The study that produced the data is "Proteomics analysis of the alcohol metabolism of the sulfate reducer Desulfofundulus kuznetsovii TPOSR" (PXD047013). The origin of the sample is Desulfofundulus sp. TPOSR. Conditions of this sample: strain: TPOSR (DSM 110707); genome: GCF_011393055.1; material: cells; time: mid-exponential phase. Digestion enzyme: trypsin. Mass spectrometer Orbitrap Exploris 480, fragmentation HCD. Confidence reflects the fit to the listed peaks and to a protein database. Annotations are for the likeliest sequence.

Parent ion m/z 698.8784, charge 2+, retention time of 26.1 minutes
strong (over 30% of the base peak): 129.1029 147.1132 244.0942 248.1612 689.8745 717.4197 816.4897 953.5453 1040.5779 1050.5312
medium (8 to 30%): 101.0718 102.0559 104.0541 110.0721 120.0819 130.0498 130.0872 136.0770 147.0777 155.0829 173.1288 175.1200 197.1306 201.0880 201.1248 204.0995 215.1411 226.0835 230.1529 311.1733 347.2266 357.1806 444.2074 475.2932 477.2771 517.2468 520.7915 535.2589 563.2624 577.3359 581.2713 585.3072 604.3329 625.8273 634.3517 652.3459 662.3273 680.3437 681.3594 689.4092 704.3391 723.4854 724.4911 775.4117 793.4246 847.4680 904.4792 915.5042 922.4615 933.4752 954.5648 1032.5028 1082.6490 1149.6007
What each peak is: y1 +K 147.1132; y2 +T 248.1612; y3 +V 347.2266; y4 +Q 475.2932; y5 +E 604.3329; y6 +I 717.4197; y7 +V 816.4897; y8 +H 953.5453; y8²⁺ 477.2771; y9 +S 1040.5779; y9²⁺ 520.7915; y10²⁺ +L 577.3359; y11²⁺ +N 634.3517; b2 +EN 244.0942; b3 +L 357.1806; b4 +S 444.2074; b5 +H 581.2713; b6 +V 680.3437; b7 +I 793.4246; b8 +E 922.4615; b9 +Q 1050.5312; b10 +V 1149.6007; b11²⁺ +T 625.8273; y1-H2O 129.1029; y1-NH3 130.0872; y2-H2O 230.1529; b2-H2O 226.0835; b5-H2O 563.2624; b6-H2O 662.3273; b7-H2O 775.4117; b9-H2O 1032.5028; b9-NH3²⁺ 517.2468; a1 102.0559; a6 652.3459; p-H2O²⁺ 689.8745; int(LS-CO) 173.1288; int(LS) 201.1248; immonium Q 101.0718; immonium H 110.0721
Candidates:
  ENLSHVIEQVTK | very high
Modified residues: none | Calculated mass: 1395.7358 Da | Precursor error: +4.6 ppm | Intensity explained: 75% | Bond coverage: 11 of 11 | Protein match: Pyridoxal phosphate homeostasis protein (SAMN02745219_00665, A0A1M6CFQ8) | Order taken from the database: none